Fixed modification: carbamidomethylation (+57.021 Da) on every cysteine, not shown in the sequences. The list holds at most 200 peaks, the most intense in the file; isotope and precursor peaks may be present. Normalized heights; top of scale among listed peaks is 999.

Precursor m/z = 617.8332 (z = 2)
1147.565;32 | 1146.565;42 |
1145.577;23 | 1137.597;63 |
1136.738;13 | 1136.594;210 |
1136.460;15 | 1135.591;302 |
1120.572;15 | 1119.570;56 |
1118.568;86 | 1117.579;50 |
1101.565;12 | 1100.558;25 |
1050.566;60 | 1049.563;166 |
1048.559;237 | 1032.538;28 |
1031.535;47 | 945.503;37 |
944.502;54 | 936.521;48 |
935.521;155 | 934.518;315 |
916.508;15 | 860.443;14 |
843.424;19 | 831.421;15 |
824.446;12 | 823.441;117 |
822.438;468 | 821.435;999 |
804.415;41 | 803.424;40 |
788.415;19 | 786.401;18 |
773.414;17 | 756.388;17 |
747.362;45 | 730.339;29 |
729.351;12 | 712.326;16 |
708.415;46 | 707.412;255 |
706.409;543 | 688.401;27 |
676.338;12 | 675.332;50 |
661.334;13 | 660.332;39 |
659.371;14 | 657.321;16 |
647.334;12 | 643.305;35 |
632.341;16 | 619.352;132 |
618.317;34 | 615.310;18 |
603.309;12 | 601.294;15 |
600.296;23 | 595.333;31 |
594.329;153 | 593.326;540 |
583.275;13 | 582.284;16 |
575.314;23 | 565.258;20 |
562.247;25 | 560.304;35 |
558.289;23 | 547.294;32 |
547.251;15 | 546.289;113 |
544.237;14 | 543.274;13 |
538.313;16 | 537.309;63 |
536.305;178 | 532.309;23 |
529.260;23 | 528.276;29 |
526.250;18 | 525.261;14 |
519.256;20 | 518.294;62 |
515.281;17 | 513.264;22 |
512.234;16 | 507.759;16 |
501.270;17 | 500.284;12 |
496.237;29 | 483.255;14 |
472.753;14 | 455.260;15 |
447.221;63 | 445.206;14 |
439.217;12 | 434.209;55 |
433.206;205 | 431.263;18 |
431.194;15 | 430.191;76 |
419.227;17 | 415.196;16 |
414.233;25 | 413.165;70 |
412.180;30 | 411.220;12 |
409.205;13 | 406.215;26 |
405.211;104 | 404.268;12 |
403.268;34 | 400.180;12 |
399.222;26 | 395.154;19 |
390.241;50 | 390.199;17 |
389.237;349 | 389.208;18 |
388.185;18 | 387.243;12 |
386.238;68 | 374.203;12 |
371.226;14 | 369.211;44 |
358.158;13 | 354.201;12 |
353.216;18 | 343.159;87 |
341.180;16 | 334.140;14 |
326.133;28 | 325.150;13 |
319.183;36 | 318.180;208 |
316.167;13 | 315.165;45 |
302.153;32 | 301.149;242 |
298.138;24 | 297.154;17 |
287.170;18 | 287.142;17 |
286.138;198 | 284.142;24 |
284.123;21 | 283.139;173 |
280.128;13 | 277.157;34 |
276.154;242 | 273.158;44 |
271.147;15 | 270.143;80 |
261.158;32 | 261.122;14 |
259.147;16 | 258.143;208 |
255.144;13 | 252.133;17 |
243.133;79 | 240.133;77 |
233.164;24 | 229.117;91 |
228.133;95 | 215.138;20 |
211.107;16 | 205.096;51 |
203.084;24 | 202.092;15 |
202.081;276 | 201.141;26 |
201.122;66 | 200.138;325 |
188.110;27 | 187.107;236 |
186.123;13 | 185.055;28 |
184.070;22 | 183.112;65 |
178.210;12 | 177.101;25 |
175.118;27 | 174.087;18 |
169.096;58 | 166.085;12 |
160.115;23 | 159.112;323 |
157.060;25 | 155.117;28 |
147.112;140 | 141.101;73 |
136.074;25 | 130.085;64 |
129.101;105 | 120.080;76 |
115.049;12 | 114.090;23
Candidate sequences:
1. VSNIDLGFLEK	0.99
Formula: C56H91N13O18; Calculated monoisotopic mass: 1233.6605 Da; Error: -7.0 ppm; Bond coverage: 10 of 10; Protein match: Candidate alpha-glucosidase Glycoside hydrolase family 97 (Fjoh_4429, A5FBI0); Organism: Flavobacterium johnsoniae; Residues whose order the peaks leave open: none
Marked peaks: 821.435 y(7), 706.409 y(6), 593.326 y(5), 822.438 y(7) isotope, 389.237 y(3), 200.138 internal-NI-CO, 159.112 a(2), 934.518 y(8), 1135.591 y(10), 202.081 internal-SN, 707.412 y(6) isotope, 276.154 y(2), 301.149 b(3), 1048.559 y(9), 187.107 b(2), 1136.594 y(10) isotope, 318.180 internal-LGF, 258.143 y(2)-H2O, 433.206 internal-DLGF, 286.138 internal-DLG, 536.305 y(4), 283.139 b(3)-H2O, 1049.563 y(9) isotope, 935.521 y(8) isotope, 594.329 y(5) isotope, 147.112 y(1), 823.441 y(7) 2nd isotope, 129.101 y(1)-H2O, 228.133 internal-NI, 229.117 internal-ID, 343.159 internal-NID, 1118.568 y(10)-NH3, 243.133 internal-LE, 430.191 internal-SNID, 120.080 immonium F, 386.238 a(4), 201.122 internal-ID-CO, 130.085 y(1)-NH3, 447.221 internal-GFLE, 537.309 y(4) isotope, 1137.597 y(10) 2nd isotope, 518.294 y(4)-H2O, 1050.566 y(9) 2nd isotope, 169.096 b(2)-H2O, 1119.570 y(10)-NH3 isotope, 434.209 internal-DLGF isotope, 205.096 internal-GF, 1117.579 y(10)-H2O, 390.241 y(3) isotope, 936.521 y(8) 2nd isotope, 1031.535 y(9)-NH3, 708.415 y(6) 2nd isotope, 315.165 internal-SNI, 273.158 a(3), 804.415 y(7)-NH3, 803.424 y(7)-H2O, 319.183 internal-LGF isotope, 277.157 y(2) isotope, 302.153 b(3) isotope, 261.158 internal-FL, 595.333 y(5) 2nd isotope, 1032.538 y(9)-NH3 isotope, 188.110 b(2) isotope, 688.401 y(6)-H2O, 399.222 internal-IDLG, 201.141 internal-NI-CO isotope, 414.233 b(4), 177.101 internal-GF-CO, 284.142 b(3)-H2O isotope, 203.084 internal-SN isotope, 233.164 internal-FL-CO, 575.314 y(5)-H2O, 160.115 a(2) isotope, 529.260 b(5), 184.070 internal-SN-H2O, 284.123 b(3)-NH3, 215.138 internal-LE-CO, 174.087 internal-SN-CO, 431.263 internal-LGFL, 390.199 internal-FLE, 287.142 internal-DLG isotope, 297.154 internal-SNI-H2O, 259.147 y(2)-H2O isotope, 512.234 b(5)-NH3, 538.313 y(4) 2nd isotope, 916.508 y(8)-H2O, 1120.572 y(10)-NH3 2nd isotope, 431.194 internal-SNID isotope, 371.226 y(3)-H2O, 316.167 internal-SNI isotope, 411.220 y(7)++, 387.243 a(4) isotope, 824.446 y(7) 3rd isotope

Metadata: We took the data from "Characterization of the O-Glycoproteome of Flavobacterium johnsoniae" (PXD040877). Sample species: Flavobacterium johnsoniae UW101. Experimental condition: strain: UW101; material: soluble fraction; extract: SDS-PAGE gel bands, trypsin digest. The proteins had been digested by trypsin. The peptides were measured on Orbitrap Fusion Lumos.